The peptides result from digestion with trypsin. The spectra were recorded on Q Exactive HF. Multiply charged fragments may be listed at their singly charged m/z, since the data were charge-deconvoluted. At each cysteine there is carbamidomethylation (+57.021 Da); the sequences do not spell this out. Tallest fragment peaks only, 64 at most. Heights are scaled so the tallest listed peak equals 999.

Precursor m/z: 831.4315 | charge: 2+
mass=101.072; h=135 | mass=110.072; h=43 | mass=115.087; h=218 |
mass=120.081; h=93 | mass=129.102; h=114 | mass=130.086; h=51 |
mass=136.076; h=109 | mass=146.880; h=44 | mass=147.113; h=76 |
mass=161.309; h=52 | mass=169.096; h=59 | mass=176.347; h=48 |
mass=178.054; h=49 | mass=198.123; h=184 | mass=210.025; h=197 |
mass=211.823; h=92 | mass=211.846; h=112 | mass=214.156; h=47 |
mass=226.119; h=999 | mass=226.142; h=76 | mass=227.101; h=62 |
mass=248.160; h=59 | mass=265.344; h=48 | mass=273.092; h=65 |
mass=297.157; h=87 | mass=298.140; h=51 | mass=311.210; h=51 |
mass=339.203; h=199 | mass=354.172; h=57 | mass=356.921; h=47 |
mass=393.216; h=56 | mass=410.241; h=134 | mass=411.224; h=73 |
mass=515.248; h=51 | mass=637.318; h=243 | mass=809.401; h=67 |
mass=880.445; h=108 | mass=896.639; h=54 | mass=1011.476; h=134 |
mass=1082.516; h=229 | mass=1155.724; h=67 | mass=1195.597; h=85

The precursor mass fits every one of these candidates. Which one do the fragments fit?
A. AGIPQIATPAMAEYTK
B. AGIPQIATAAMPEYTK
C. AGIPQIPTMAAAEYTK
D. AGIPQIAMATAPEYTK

D, which is AGIPQIAMATAPEYTK.

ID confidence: very strong
Annotated peaks: 101.072 (a(2)), 129.102 (y(1)-H2O), 130.086 (y(1)-NH3), 136.076 (immonium Y), 147.113 (y(1)), 214.156 (a(3)), 248.160 (y(2)), 298.140 (int APE), 311.210 (a(4)), 339.203 (b(4)), 393.216 (y(3)-H2O), 410.241 (int PQIA), 411.224 (y(3)), 637.318 (y(5)), 809.401 (y(7)), 880.445 (y(8)), 1011.476 (y(9)), 1082.516 (y(10)), 1195.597 (y(11))